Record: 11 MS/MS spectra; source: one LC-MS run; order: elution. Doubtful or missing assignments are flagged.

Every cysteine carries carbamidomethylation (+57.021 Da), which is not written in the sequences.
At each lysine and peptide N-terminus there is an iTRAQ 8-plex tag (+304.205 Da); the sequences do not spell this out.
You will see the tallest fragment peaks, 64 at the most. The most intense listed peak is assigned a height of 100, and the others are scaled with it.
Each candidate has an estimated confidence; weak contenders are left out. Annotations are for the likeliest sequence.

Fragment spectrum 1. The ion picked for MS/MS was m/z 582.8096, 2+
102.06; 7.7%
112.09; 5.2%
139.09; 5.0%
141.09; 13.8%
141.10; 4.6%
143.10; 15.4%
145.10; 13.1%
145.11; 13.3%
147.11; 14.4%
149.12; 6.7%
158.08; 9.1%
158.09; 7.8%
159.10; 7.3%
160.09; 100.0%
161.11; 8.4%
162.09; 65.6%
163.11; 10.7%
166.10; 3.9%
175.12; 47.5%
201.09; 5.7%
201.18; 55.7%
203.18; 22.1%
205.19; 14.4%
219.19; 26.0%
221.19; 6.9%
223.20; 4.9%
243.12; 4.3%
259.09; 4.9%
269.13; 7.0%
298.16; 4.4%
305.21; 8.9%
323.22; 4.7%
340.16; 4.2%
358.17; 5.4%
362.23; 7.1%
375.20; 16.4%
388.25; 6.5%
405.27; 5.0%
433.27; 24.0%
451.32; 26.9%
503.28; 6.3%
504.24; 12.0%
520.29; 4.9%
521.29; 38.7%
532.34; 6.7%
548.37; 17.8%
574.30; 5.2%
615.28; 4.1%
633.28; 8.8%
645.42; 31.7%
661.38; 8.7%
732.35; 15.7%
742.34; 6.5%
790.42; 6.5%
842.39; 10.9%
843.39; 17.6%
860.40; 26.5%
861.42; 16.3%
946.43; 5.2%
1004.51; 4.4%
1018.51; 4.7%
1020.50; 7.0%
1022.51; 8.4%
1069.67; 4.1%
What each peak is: 175.12 [y1]; 375.20 [y3]; 504.24 [y4]; 633.28 [y5]; 732.35 [y6]; 433.27 [b1]; 532.34 [b2]; 661.38 [b3]; 790.42 [b4]; 158.09 [y1-NH3]; 358.17 [y3-NH3]; 615.28 [y5-H2O]; 405.27 [a1]; 574.30 [precursor-NH3^2]; 102.06 [imm. E]; 112.09 [imm. R-NH3]; 305.21 [tag ion]
Proposed peptides:
- QVEEAER [98%]
Modifications: only the fixed ones
Calculated monoisotopic mass: 1163.6089 Da
Backbone bonds with an ion: 5 of 6
Taxon: Homo sapiens

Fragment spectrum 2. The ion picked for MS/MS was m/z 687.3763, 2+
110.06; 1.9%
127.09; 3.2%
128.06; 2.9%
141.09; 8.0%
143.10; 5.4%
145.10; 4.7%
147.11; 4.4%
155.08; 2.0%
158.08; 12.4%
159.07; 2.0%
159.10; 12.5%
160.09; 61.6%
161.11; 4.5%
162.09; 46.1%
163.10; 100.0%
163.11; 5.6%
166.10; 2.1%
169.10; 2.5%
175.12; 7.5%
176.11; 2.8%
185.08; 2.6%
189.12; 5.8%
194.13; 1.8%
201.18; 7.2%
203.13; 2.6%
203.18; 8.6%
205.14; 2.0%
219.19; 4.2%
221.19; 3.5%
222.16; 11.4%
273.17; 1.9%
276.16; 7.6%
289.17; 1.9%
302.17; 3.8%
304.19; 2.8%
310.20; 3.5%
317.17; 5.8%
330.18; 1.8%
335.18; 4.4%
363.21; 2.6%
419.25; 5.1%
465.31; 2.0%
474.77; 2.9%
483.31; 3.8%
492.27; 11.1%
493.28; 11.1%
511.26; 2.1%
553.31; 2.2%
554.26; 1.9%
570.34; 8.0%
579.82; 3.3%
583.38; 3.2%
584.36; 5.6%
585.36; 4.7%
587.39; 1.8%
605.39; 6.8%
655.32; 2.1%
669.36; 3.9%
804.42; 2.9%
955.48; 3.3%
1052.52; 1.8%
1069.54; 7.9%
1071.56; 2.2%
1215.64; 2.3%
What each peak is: 175.12 [y1]; 570.34 [y5]; 955.48 [y9]; 419.25 [b1]; 804.42 [b5]; 1071.56 [b8]; 553.31 [y5-NH3]
Proposed peptides:
- NANAEPAVQR [90%]
Modifications: only the fixed ones
Calculated monoisotopic mass: 1372.7366 Da
Backbone bonds with an ion: 4 of 9
Taxon: Homo sapiens

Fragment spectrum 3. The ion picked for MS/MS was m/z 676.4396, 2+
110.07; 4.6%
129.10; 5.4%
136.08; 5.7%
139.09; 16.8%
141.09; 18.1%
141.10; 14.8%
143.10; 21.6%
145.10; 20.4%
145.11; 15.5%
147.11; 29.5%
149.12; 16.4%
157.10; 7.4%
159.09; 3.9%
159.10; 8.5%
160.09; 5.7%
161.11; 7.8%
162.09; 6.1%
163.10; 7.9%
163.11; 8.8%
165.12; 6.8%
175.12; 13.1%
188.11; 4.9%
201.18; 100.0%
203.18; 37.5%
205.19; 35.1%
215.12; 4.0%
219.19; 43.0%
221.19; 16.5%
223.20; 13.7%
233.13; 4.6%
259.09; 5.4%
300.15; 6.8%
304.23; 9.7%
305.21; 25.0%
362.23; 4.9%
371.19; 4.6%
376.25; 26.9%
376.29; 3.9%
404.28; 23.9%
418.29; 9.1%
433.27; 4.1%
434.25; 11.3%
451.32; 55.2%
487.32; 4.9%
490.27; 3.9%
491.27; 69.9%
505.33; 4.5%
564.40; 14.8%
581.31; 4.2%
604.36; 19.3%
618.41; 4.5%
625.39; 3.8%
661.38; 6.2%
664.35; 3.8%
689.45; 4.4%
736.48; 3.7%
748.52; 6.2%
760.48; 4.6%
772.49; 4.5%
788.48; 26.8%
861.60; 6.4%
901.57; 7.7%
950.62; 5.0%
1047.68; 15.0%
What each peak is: 451.32 [y1]; 564.40 [y2]; 748.52 [y4]; 861.60 [y5]; 376.25 [b1]; 491.27 [b2]; 604.36 [b3]; 788.48 [b5]; 901.57 [b6]; 300.15 [DIA internal]; 305.21 [tag ion]
Proposed peptides:
- ADIALIK [70%]
- ADIALLK [15%]
- another sequence or form [15%]
These differ only by I and L, which have the same mass.

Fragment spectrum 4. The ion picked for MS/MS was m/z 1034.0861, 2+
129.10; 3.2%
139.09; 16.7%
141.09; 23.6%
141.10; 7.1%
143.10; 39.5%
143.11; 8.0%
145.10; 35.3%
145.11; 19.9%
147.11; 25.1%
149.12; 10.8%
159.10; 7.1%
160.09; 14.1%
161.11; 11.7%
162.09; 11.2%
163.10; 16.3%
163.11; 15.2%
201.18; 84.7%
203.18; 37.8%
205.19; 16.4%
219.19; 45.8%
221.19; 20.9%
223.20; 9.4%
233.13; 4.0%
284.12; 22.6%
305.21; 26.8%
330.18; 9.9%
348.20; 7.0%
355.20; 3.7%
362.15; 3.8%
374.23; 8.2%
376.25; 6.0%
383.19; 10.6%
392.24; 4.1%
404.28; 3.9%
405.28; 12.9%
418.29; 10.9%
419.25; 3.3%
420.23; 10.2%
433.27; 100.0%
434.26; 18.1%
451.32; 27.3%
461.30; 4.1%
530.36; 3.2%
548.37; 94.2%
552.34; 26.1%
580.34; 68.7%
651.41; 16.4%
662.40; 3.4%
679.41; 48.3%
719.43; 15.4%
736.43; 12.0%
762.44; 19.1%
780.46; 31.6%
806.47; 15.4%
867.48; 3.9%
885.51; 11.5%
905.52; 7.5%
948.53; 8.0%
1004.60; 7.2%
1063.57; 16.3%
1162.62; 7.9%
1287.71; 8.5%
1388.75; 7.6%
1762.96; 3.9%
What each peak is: 451.32 [y1]; 548.37 [y2]; 662.40 [y3]; 719.43 [y4]; 806.47 [y5]; 905.52 [y6]; 1004.60 [y7]; 1287.71 [y10]; 1388.75 [y11]; 433.27 [b1]; 580.34 [b2]; 679.41 [b3]; 780.46 [b4]; 948.53 [b6]; 1063.57 [b7]; 1162.62 [b8]; 530.36 [y2-H2O]; 762.44 [b4-H2O]; 405.28 [a1]; 552.34 [a2]; 651.41 [a3]; 284.12 [PAD internal]; 383.19 [PADV internal]; 305.21 [tag ion]
Proposed peptides:
- QFVTPADVVSGNPK [99%]
Modifications: only the fixed ones
Calculated monoisotopic mass: 2066.1622 Da
Backbone bonds with an ion: 12 of 13

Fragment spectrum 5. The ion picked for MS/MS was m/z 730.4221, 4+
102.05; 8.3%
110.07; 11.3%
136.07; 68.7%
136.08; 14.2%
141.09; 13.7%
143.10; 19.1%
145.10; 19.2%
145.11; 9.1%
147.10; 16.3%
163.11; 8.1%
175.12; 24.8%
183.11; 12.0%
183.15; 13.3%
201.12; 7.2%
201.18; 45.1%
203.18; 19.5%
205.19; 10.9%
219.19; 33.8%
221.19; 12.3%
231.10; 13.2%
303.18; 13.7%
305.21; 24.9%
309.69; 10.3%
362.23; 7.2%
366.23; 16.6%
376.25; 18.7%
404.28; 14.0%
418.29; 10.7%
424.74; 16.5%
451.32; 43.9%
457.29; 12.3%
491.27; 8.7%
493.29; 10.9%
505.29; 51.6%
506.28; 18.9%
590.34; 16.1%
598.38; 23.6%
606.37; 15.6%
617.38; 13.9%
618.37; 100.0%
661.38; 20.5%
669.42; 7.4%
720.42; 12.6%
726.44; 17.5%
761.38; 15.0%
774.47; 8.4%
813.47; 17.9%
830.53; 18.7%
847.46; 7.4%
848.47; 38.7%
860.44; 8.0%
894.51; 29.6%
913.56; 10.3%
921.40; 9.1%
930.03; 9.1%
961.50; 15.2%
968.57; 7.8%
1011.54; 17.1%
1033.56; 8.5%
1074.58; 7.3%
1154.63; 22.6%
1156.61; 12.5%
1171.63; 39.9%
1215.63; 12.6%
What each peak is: 303.18 [y2]; 761.38 [y6]; 860.44 [y7]; 961.50 [y8]; 1074.58 [y9]; 1171.63 [y10]; 894.51 [y13^2]; 930.03 [y14^2]; 848.47 [y20^3]; 376.25 [b1]; 505.29 [b2]; 618.37 [b3]; 830.53 [b5]; 913.56 [b6-H2O]
Proposed peptides:
- AELLVTEAPSKPITVTVEEQR [99%]
Modifications: only the fixed ones
Calculated monoisotopic mass: 2917.6586 Da
Backbone bonds with an ion: 12 of 20
Taxon: Homo sapiens

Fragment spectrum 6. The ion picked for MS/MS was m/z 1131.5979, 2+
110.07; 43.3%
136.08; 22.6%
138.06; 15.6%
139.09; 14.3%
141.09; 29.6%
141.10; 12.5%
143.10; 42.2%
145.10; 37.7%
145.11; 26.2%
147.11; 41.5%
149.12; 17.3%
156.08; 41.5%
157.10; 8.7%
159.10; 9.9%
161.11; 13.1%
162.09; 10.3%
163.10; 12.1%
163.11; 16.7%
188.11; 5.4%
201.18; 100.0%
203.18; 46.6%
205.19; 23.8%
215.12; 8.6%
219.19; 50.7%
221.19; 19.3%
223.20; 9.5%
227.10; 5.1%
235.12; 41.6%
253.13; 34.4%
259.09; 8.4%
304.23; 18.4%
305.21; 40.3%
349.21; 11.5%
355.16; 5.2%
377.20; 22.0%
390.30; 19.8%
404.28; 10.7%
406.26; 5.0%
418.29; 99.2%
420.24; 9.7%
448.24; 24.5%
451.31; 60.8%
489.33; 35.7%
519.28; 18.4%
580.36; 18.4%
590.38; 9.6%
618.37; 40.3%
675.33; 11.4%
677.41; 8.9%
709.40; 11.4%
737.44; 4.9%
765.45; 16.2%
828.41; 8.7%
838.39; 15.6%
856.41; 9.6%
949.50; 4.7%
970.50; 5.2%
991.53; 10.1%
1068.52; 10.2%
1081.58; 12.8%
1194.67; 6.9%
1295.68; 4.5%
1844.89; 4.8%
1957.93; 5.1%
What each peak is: 451.31 [y1]; 580.36 [y2]; 709.40 [y3]; 1068.52 [y6]; 1295.68 [y8]; 1844.89 [y13]; 418.29 [b1]; 489.33 [b2]; 618.37 [b3]; 765.45 [b4]; 1081.58 [b7]; 1194.67 [b8]; 390.30 [a1]; 590.38 [a3]; 737.44 [a4]
Proposed peptides:
- IAEFTTNLTEEEEK [99%]
Modifications: only the fixed ones
Calculated monoisotopic mass: 2261.1888 Da
Backbone bonds with an ion: 10 of 13
Taxon: Homo sapiens

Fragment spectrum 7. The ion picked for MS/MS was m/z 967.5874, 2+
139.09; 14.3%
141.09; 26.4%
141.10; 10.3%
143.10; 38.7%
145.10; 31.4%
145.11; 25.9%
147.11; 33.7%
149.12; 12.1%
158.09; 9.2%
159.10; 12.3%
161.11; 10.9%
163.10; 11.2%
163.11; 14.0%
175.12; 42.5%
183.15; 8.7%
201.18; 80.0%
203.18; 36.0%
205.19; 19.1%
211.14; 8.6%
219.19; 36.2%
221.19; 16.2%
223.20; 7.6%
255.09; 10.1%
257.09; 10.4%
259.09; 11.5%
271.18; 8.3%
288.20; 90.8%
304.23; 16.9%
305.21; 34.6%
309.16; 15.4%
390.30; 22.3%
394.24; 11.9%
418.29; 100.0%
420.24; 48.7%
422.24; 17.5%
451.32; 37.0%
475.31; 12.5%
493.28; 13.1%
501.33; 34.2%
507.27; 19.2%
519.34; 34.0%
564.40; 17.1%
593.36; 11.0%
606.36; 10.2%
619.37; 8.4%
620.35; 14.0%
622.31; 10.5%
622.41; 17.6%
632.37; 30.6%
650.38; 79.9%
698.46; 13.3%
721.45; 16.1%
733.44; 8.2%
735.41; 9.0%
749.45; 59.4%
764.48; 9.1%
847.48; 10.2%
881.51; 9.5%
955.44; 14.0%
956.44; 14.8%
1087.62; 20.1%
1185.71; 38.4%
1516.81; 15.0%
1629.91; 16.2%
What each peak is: 451.32 [y1]; 564.40 [y2]; 764.48 [y4]; 1185.71 [y8]; 593.36 [y8^2]; 418.29 [b1]; 519.34 [b2]; 650.38 [b3]; 749.45 [b4]; 501.33 [b2-H2O]; 632.37 [b3-H2O]; 390.30 [a1]; 721.45 [a4]; 309.16 [PPN internal]; 422.24 [PPNI internal]; 493.28 [PPNIA internal]; 622.31 [PPNIAE internal]; 305.21 [tag ion]
Proposed peptides:
- LTMVPPNIAELK [99%]
Modifications: only the fixed ones
Calculated monoisotopic mass: 1933.1532 Da
Backbone bonds with an ion: 7 of 11
Taxon: Homo sapiens

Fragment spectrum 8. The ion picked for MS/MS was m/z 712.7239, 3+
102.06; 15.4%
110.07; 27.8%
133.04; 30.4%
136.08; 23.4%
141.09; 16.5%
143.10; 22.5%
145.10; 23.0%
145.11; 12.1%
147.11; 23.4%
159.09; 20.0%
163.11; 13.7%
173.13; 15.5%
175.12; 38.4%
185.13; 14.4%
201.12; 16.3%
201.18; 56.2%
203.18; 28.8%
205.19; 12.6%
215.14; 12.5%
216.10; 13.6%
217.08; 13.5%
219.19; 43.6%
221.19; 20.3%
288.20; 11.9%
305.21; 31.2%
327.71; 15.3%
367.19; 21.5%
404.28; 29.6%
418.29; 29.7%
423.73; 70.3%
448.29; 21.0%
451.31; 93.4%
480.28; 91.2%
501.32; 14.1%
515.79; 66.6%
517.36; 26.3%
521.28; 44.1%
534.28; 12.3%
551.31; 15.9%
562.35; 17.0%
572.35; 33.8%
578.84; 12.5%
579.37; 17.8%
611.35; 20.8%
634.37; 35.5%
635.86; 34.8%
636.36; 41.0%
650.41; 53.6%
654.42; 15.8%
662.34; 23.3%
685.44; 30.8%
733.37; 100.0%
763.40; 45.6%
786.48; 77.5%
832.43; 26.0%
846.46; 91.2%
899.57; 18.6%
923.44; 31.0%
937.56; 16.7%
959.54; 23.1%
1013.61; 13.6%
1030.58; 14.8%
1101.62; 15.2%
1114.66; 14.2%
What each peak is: 175.12 [y1]; 288.20 [y2]; 501.32 [y4]; 572.35 [y5]; 685.44 [y6]; 786.48 [y7]; 899.57 [y8]; 1013.61 [y9]; 1114.66 [y10]; 521.28 [b2]; 634.37 [b3]; 923.44 [b5]; 102.06 [imm. E]; 133.04 [imm. C(cam)]
Proposed peptides:
- SELECVTNITLANVIR [99%]
Modifications: only the fixed ones
Calculated monoisotopic mass: 2135.1563 Da
Backbone bonds with an ion: 12 of 15
Taxon: Homo sapiens

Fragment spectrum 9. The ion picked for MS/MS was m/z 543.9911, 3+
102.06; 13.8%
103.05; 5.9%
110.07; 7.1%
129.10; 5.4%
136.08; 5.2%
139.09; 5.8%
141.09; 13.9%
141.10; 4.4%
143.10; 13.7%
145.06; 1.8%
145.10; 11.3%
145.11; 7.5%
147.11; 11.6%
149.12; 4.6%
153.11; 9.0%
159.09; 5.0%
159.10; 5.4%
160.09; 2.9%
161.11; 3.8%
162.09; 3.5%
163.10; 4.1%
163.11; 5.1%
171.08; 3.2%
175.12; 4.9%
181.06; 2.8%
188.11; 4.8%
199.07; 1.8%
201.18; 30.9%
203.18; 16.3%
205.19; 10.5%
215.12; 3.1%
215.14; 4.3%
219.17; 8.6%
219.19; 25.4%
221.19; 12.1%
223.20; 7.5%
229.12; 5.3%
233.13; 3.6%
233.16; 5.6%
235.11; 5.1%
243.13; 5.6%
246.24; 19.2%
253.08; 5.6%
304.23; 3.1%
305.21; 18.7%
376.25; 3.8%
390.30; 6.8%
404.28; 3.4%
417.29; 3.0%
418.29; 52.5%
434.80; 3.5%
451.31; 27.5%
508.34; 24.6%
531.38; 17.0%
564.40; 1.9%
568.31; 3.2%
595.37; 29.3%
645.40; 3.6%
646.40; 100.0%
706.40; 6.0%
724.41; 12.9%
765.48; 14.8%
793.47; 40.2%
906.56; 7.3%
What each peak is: 451.31 [y1]; 508.34 [y2]; 595.37 [y3]; 724.41 [y4]; 418.29 [b1]; 531.38 [b2]; 646.40 [b3]; 793.47 [b4]; 906.56 [b5]; 706.40 [y4-H2O]; 390.30 [a1]; 765.48 [a4]; 145.06 [SG internal]; 215.14 [LE-CO internal]; 229.12 [ID internal]; 243.13 [LE internal]; 102.06 [imm. E]; 305.21 [tag ion]
Proposed peptides:
- LIDFLESGK [99%]
Modifications: only the fixed ones
Calculated monoisotopic mass: 1628.9599 Da
Backbone bonds with an ion: 8 of 8
Taxon: Homo sapiens

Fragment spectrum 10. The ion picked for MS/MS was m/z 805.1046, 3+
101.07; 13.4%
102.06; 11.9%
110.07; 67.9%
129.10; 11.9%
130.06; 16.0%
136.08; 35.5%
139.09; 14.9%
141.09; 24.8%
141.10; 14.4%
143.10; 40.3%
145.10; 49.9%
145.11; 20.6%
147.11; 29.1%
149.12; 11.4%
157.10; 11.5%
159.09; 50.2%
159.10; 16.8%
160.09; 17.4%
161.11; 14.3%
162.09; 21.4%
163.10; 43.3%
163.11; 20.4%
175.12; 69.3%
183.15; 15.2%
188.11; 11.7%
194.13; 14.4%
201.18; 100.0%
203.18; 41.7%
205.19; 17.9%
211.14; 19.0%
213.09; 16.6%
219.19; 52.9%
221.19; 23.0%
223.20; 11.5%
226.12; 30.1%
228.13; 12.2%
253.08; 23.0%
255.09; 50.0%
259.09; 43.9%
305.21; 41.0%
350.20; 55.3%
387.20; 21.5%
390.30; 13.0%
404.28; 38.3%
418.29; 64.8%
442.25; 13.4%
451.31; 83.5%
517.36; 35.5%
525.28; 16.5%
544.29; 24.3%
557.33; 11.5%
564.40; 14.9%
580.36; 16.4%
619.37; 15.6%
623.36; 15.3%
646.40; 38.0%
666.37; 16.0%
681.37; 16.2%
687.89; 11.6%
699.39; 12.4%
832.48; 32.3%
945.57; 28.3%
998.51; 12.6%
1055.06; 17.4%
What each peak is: 175.12 [y1]; 387.20 [y3]; 699.39 [y6]; 350.20 [y6^2]; 998.51 [y17^2]; 418.29 [b1]; 517.36 [b2]; 646.40 [b3]; 832.48 [b4]; 945.57 [b5]; 525.28 [y4-H2O]; 681.37 [y6-H2O]; 390.30 [a1]; 101.07 [imm. Q]; 102.06 [imm. E]; 159.09 [imm. W]
Proposed peptides:
- LVEWIIVQCGPDVGRPDR [90%]
Modifications: only the fixed ones
Calculated monoisotopic mass: 2412.2891 Da
Backbone bonds with an ion: 8 of 17
Taxon: Homo sapiens

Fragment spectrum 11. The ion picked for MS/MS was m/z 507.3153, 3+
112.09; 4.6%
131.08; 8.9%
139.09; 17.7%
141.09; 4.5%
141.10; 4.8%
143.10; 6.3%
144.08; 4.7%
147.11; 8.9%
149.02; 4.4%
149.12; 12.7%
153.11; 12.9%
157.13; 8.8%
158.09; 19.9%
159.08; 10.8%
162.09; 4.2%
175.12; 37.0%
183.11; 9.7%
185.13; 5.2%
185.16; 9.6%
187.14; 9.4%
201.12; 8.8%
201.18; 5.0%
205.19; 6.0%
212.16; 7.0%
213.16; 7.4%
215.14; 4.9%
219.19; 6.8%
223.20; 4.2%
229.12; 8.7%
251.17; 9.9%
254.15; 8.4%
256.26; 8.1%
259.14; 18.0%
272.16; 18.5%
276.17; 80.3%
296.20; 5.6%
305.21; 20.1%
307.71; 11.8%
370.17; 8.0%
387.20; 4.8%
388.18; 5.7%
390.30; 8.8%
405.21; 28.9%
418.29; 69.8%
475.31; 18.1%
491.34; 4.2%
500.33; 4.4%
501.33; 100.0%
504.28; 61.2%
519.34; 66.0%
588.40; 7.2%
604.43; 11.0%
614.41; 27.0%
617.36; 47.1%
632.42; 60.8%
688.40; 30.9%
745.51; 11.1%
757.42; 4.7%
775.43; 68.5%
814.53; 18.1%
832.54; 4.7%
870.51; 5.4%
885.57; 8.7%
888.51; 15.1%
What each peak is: 175.12 [y1]; 276.17 [y2]; 405.21 [y3]; 504.28 [y4]; 617.36 [y5]; 688.40 [y6]; 775.43 [y7]; 888.51 [y8]; 418.29 [b1]; 519.34 [b2]; 632.42 [b3]; 745.51 [b4]; 832.54 [b5]; 158.09 [y1-NH3]; 259.14 [y2-NH3]; 387.20 [y3-H2O]; 388.18 [y3-NH3]; 757.42 [y7-H2O]; 870.51 [y8-H2O]; 501.33 [b2-H2O]; 614.41 [b3-H2O]; 814.53 [b5-H2O]; 885.57 [b6-H2O]; 491.34 [a2]; 604.43 [a3]; 131.08 [SA-CO internal]; 157.13 [AL-CO internal]; 159.08 [SA internal]; 183.11 [LS-H2O internal]; 185.13 [AL internal]; 185.16 [LV-CO internal]; 187.14 [TL-CO internal]; 201.12 [LS internal]; 213.16 [LV internal]; 215.14 [TL internal]; 229.12 [VE internal]; 254.15 [LSA-H2O internal]; 272.16 [LSA internal]; 112.09 [imm. R-NH3]
Proposed peptides:
- ITLLSALVETR [99%]
Modifications: only the fixed ones
Calculated monoisotopic mass: 1518.9288 Da
Backbone bonds with an ion: 10 of 10
Taxon: Homo sapiens

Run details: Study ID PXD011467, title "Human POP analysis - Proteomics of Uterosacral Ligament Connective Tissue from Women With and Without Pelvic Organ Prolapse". This one is from Homo sapiens. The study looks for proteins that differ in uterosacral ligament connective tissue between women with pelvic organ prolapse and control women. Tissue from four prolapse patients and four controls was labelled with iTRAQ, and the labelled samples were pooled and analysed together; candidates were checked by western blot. Conditions of this sample: material: uterosacral ligament connective tissue. Enzymatic digestion was performed using trypsin. Tandem mass spectra were obtained on Q Exactive.